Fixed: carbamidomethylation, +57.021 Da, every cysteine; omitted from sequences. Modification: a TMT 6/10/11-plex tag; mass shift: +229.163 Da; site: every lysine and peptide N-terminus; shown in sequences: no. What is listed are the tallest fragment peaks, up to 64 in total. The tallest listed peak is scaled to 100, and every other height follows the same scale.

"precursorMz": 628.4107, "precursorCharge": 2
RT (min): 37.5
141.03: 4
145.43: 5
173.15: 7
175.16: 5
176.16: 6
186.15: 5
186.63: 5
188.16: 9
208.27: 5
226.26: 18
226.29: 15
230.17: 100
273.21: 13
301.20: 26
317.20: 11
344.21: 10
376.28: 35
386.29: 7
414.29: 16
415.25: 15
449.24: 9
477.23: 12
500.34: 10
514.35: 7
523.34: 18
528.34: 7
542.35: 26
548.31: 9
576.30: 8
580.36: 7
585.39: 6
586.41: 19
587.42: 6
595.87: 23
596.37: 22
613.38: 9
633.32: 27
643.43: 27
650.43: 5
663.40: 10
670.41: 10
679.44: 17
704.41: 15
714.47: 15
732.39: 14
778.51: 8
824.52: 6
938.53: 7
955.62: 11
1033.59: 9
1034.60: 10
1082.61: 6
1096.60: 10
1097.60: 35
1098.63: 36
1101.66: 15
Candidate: ALQAGPLK
Confidence: very high, 99%
Other contenders: none found
Chemical formula: C52[13C]8H104N12[15N]2O14; Calculated mass: 1254.8066 Da; Error: +0.2 ppm; Explained intensity: 43%; Backbone bonds with an ion: 6 of 7; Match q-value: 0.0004; Protein's organism: Homo sapiens; Neutral mass: 1254.807 Da; Residues the ladder does not order: P6-L7
Fragment annotation: whole tag at 230.17, a1 at 273.21, b1 at 301.20, y1 at 376.28, a2 at 386.29, b2 at 414.29, a3 at 514.35, b3 at 542.35, a4 at 585.39, y3 at 586.41, b4-NH3 at 596.37, b4 at 613.38, y4 at 643.43, b5 at 670.41, y5 at 714.47, y7 at 955.62

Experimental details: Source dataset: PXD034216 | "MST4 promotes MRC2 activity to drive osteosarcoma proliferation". Species: Homo sapiens. Sample details: strain: SaOS-2; material: osteosarcoma cells; tmt mix: MST4 overexpression and empty vector control, three replicates each. Peptides were produced with trypsin as the protease. Peptides were fragmented with HCD and the spectra were recorded on Orbitrap Fusion.